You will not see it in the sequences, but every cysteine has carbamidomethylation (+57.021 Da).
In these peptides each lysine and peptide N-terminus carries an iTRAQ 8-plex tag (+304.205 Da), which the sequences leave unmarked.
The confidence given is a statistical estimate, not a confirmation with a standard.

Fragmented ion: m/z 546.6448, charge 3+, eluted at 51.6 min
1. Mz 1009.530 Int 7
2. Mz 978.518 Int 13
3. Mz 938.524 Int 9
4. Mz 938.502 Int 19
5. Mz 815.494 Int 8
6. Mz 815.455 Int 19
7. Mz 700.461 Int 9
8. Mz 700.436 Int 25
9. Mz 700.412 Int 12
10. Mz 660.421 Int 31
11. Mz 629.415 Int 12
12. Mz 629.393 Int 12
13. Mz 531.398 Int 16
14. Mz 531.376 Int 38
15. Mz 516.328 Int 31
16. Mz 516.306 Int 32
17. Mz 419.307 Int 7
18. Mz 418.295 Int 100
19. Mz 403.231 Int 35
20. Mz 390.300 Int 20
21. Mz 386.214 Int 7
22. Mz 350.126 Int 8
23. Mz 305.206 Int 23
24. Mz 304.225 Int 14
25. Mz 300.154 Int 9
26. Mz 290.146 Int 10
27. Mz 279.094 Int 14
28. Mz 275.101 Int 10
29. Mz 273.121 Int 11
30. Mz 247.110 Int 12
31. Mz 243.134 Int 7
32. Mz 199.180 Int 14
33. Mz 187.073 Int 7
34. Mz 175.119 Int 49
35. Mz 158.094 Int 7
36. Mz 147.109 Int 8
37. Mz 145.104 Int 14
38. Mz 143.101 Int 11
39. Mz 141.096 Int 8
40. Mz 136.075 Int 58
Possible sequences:
#1 LIEYDALLLDR, probability 0.99
Error: -13.2 ppm | Backbone bonds with an ion: 10 of 10 | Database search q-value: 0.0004 | Order taken from the database: none
Marked peaks:
418.295: b1
136.075: imm Y
175.119: y1
531.376: b2
403.231: y3
516.306: y4
660.421: b3
700.436: y6
390.300: a1
815.455: y7
279.094: YD internal
978.518: y8
629.393: y5
273.121: y2-NH3
290.146: y2
300.154: DAL internal
938.524: b5
158.094: y1-NH3
243.134: IE internal

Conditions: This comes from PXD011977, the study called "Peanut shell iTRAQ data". The sample was sourced from Arachis hypogaea. Recorded for this sample: run type: fraction series; material: shell; extract: high-pH reversed-phase peptide fraction; itraq channels: mixed treatment conditions. Cleavage enzyme: trypsin. Tandem mass spectra were obtained on TripleTOF 5600.